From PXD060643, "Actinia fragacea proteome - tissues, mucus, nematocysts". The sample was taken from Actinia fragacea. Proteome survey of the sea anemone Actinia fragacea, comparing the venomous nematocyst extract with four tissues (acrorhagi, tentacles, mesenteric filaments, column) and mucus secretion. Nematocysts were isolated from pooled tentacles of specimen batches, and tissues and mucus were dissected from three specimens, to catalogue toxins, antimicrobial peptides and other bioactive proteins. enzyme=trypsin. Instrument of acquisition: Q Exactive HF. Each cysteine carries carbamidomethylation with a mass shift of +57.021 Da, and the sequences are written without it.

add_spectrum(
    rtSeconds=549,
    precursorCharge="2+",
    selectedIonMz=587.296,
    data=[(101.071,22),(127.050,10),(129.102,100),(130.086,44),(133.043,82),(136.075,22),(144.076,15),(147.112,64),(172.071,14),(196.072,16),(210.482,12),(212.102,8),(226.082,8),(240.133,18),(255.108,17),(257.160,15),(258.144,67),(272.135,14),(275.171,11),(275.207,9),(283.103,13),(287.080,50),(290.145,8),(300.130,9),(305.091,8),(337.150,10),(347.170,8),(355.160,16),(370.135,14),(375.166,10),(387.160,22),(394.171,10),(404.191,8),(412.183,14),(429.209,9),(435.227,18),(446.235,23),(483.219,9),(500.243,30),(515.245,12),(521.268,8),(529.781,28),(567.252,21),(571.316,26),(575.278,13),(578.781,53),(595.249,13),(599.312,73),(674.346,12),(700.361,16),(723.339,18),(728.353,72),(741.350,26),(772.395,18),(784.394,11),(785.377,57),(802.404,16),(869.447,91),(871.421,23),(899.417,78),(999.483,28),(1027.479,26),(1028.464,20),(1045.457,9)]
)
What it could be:
  DRDIVEGNQK [99%]
Mods: none
Monoisotopic mass: 1172.5786 Da
Share of listed intensity explained: 62%
From protein: Fimbrin (LOC116306387, A0A6P8J2J9)
Precursor neutral mass: 1172.577 Da
Residues the ladder does not order: none
Fragment assignments: 147.11 is y1 | 275.17 is y2 | 446.24 is y4 | 575.28 is y5 | 674.35 is y6 | 529.78 is y9++ | 272.14 is b2 | 387.16 is b3 | 500.24 is b4 | 599.31 is b5 | 728.35 is b6 | 785.38 is b7 | 899.42 is b8 | 1027.48 is b9 | 129.10 is y1-H2O | 130.09 is y1-NH3 | 257.16 is y2-H2O | 258.14 is y2-NH3 | 429.21 is y4-NH3 | 521.27 is y9-NH3++ | 255.11 is b2-NH3 | 370.14 is b3-NH3 | 483.22 is b4-NH3 | 571.32 is a5 | 700.36 is a6 | 871.42 is a8 | 999.48 is a9 | 578.78 is prec-NH3++ | 144.08 is internal GN-CO | 172.07 is internal GN | 300.13 is internal GNQ | 101.07 is immonium Q